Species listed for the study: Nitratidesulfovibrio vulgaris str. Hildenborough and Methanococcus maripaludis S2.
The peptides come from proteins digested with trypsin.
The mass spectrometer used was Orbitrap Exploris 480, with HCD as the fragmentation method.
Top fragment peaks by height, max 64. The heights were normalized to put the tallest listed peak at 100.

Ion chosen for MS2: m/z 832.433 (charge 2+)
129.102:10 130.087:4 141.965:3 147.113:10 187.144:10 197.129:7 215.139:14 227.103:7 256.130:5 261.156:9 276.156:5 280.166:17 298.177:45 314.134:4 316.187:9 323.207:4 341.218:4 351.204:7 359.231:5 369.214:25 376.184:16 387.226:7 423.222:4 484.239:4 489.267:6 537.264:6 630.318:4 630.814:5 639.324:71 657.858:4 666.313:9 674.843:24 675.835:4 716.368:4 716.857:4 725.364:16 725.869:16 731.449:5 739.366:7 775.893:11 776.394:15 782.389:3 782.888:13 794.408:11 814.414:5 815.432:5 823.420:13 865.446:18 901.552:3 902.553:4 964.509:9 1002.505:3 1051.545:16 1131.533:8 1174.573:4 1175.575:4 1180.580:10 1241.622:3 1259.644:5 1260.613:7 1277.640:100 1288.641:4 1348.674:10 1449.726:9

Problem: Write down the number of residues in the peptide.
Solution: 15 residues long.

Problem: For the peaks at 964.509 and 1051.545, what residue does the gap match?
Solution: The match is serine (S): gap 87.036, residue mass 87.032.

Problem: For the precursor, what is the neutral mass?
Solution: Neutral mass = 2 × (m/z − 1.00728) = 1662.851 Da.

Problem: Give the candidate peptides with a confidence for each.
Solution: LTTAPESVAKENFEK
Match probability: 0.99

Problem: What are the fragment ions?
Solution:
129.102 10 y1-18
130.087 4 y1-17
141.965 3 n/a
147.113 10 y1
187.144 10 a2
197.129 7 b2-18
215.139 14 b2
227.103 7 PE internal
256.130 5 n/a
261.156 9 n/a
276.156 5 y2
280.166 17 n/a
298.177 45 b3-18
314.134 4 PES internal
316.187 9 b3
323.207 4 n/a
341.218 4 n/a
351.204 7 n/a
359.231 5 a4
369.214 25 b4-18
376.184 16 n/a
387.226 7 b4
423.222 4 y3
484.239 4 PESVA internal
489.267 6 n/a
537.264 6 y4
630.318 4 y11-18^2+
630.814 5 y11-17^2+
639.324 71 y11^2+
657.858 4 n/a
666.313 9 y5
674.843 24 y12^2+
675.835 4 n/a
716.368 4 y13-18^2+
716.857 4 y13-17^2+
725.364 16 y13^2+
725.869 16 y13^2+ 13C
731.449 5 n/a
739.366 7 n/a
775.893 11 y14^2+
776.394 15 y6-18
782.389 3 n/a
782.888 13 n/a
794.408 11 y6
814.414 5 n/a
815.432 5 n/a
823.420 13 p-18^2+
865.446 18 y7
901.552 3 n/a
902.553 4 n/a
964.509 9 y8
1002.505 3 n/a
1051.545 16 y9
1131.533 8 n/a
1174.573 4 n/a
1175.575 4 n/a
1180.580 10 y10
1241.622 3 n/a
1259.644 5 y11-18
1260.613 7 y11-17
1277.640 100 y11
1288.641 4 n/a
1348.674 10 y12
1449.726 9 y13

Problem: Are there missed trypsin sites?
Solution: Missed cleavages: 1; C-terminal to K10.

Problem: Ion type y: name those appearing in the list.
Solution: y1, y2, y3, y4, y5, y6, y7, y8, y9, y10, y11, y12, y13 and y14.

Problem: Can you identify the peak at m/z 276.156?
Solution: The ion at m/z 276.156 is y2, corresponding to the last 2 residues (EK), charge 1+.

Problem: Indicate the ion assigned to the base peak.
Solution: You are looking at y11 at m/z 1277.640, which corresponds to the last 11 residues (PESVAKENFEK), charge 1+.